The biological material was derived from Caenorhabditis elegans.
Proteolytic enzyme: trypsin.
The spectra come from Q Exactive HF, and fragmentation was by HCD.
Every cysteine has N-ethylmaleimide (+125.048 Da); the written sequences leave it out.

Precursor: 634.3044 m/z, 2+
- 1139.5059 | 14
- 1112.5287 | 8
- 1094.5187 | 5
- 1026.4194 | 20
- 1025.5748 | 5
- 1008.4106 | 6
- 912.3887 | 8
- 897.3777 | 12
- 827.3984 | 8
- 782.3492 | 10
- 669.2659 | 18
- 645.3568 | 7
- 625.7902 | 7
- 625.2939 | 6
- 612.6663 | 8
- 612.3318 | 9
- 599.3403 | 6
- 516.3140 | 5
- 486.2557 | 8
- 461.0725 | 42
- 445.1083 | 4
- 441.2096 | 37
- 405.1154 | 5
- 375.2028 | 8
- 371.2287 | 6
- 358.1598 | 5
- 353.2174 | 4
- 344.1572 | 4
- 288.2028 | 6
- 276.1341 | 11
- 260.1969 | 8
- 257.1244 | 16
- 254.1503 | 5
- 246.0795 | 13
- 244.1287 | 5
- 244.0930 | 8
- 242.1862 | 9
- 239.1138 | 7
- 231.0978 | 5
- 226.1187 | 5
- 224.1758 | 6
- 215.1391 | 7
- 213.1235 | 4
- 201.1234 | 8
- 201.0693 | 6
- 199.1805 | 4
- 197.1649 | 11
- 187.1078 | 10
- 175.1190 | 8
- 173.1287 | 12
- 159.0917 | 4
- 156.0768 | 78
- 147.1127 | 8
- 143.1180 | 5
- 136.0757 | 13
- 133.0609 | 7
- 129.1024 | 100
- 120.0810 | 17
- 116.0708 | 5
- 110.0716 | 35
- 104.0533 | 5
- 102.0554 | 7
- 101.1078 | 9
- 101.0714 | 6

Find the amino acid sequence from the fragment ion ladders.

The precursor sits at m/z 634.3044 with charge 2+, so the neutral mass is 1266.594 Da.

y ions: C-terminus first, starting mass water plus a proton (19.018):
y1 156.0768: +137.0590 = H
y2 257.1244: +101.0476 = T
y3 344.1572: +87.0328 = S
y4 441.2096: +97.0524 = P
y5 669.2659: +228.0563 = C(+125.05)
y6 782.3492: +113.0833 = L/I
y7 897.3777: +115.0285 = D
y8 1026.4194: +129.0417 = E
y9 1139.5059: +113.0865 = L/I
From the last y ion to the whole peptide (MH+): 128.10 = K

Stepping through the b ions from the N-terminus, beginning from a proton (1.007):
b2 242.1862: +241.1789 = possibly K + L/I
b3 371.2287: +129.0425 = E
b4 486.2557: +115.0270 = D
b5 599.3403: +113.0846 = L/I
b6 827.3984: +228.0581 = C(+125.05)
b? 1112.5287: +285.1303 = possibly E + R, or V + W
The whole peptide (MH+ - H2O) lies 137.06 above the last b ion, matching H

Answer: the peptide is KLEDICPSTH, with calculated mass 1266.591 Da. Caveat: nothing in these steps tells L from I.

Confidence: very high
Peaks accounted for:
  156.0768 y1 +H
  257.1244 y2 +T
  344.1572 y3 +S
  441.2096 y4 +P
  669.2659 y5 +C
  782.3492 y6 +I
  897.3777 y7 +D
  1026.4194 y8 +E
  1139.5059 y9 +L
  242.1862 b2 +KL
  371.2287 b3 +E
  486.2557 b4 +D
  599.3403 b5 +I
  827.3984 b6 +C
  1112.5287 b9 +PST
  239.1138 y2-H2O
  1008.4106 y8-H2O
  224.1758 b2-H2O
  353.2174 b3-H2O
  1094.5187 b9-H2O
  101.1078 a1
  625.2939 precursor-H2O^2
  625.7902 precursor-NH3^2
  358.1598 LED internal
  102.0554 E immonium
  110.0716 H immonium